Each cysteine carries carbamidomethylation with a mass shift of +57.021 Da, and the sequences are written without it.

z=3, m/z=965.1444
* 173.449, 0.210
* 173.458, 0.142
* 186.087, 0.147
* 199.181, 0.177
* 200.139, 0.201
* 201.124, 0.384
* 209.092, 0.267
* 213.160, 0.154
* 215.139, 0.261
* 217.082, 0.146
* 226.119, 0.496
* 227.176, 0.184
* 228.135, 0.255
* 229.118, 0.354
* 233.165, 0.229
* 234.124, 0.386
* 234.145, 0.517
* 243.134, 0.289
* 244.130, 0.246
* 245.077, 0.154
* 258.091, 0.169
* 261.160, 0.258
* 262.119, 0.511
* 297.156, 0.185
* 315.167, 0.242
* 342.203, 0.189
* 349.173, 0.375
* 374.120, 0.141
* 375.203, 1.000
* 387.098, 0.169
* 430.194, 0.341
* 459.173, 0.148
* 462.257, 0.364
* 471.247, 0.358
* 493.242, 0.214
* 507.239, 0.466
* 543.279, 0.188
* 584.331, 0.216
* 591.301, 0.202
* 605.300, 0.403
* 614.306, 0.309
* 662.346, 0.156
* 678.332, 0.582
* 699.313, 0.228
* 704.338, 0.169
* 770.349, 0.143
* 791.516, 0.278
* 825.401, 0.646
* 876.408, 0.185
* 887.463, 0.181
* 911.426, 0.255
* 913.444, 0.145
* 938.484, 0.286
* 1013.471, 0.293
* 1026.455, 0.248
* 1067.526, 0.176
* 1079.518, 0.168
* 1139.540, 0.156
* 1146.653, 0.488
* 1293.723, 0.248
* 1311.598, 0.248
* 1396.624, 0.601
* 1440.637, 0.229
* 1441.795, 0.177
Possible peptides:
- DKADIFEGHITLLEDEELFSEIDSK - 0.90
Formula: C128H197N29O47
Bonds covered: 17 of 24
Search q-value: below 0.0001
Protein match: Phosphoenolpyruvate-protein phosphotransferase (ptsP, D5RFR8)
Position in protein: 71-95
Order not fixed by the main ion series: D1-K2, F6-G8, I10-T11, D15-E16, S24-K25
Peak assignments:
* 173.449, 0.210 <?>
* 173.458, 0.142 <?>
* 186.087, 0.147 <?>
* 199.181, 0.177 <?>
* 200.139, 0.201 <?>
* 201.124, 0.384 <?>
* 209.092, 0.267 <?>
* 213.160, 0.154 <?>
* 215.139, 0.261 <?>
* 217.082, 0.146 <?>
* 226.119, 0.496 <b(2)-H2O>
* 227.176, 0.184 <?>
* 228.135, 0.255 <?>
* 229.118, 0.354 <?>
* 233.165, 0.229 <?>
* 234.124, 0.386 <?>
* 234.145, 0.517 <y(2)>
* 243.134, 0.289 <?>
* 244.130, 0.246 <b(2)>
* 245.077, 0.154 <?>
* 258.091, 0.169 <?>
* 261.160, 0.258 <?>
* 262.119, 0.511 <?>
* 297.156, 0.185 <b(3)-H2O>
* 315.167, 0.242 <b(3)>
* 342.203, 0.189 <?>
* 349.173, 0.375 <y(3)>
* 374.120, 0.141 <int. EDE>
* 375.203, 1.000 <?>
* 387.098, 0.169 <?>
* 430.194, 0.341 <b(4)>
* 459.173, 0.148 <?>
* 462.257, 0.364 <y(4)>
* 471.247, 0.358 <?>
* 493.242, 0.214 <?>
* 507.239, 0.466 <b(9)++>
* 543.279, 0.188 <b(5)>
* 584.331, 0.216 <?>
* 591.301, 0.202 <y(5)>
* 605.300, 0.403 <b(11)-H2O++>
* 614.306, 0.309 <b(11)++>
* 662.346, 0.156 <?>
* 678.332, 0.582 <y(6)>
* 699.313, 0.228 <?>
* 704.338, 0.169 <?>
* 770.349, 0.143 <?>
* 791.516, 0.278 <?>
* 825.401, 0.646 <y(7)>
* 876.408, 0.185 <b(8)>
* 887.463, 0.181 <?>
* 911.426, 0.255 <?>
* 913.444, 0.145 <?>
* 938.484, 0.286 <y(8)>
* 1013.471, 0.293 <b(9)>
* 1026.455, 0.248 <?>
* 1067.526, 0.176 <y(9)>
* 1079.518, 0.168 <?>
* 1139.540, 0.156 <?>
* 1146.653, 0.488 <?>
* 1293.723, 0.248 <?>
* 1311.598, 0.248 <y(11)>
* 1396.624, 0.601 <?>
* 1440.637, 0.229 <y(12)>
* 1441.795, 0.177 <?>
Likely co-fragmented peptide: DIIEIIDDDIVLQPCIDSSTICSTR (3+), giving 229.118 b(2) | 342.203 b(3) | 471.247 b(4) | 584.331 b(5) | 911.426 y(8) | 1026.455 y(9) | 1139.540 y(10) | 1396.624 y(12)

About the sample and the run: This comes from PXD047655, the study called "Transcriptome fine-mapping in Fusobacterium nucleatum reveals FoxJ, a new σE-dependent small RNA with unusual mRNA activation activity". Organism: Fusobacterium nucleatum subsp. nucleatum ATCC 23726. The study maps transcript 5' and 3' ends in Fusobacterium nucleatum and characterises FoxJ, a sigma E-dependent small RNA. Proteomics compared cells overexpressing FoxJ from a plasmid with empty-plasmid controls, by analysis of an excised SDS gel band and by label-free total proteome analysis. The sample: strain: ATCC 23726; material: cells; genome: NZ_CP028109.1. Protein cleavage by trypsin. Acquired on Orbitrap Fusion with HCD.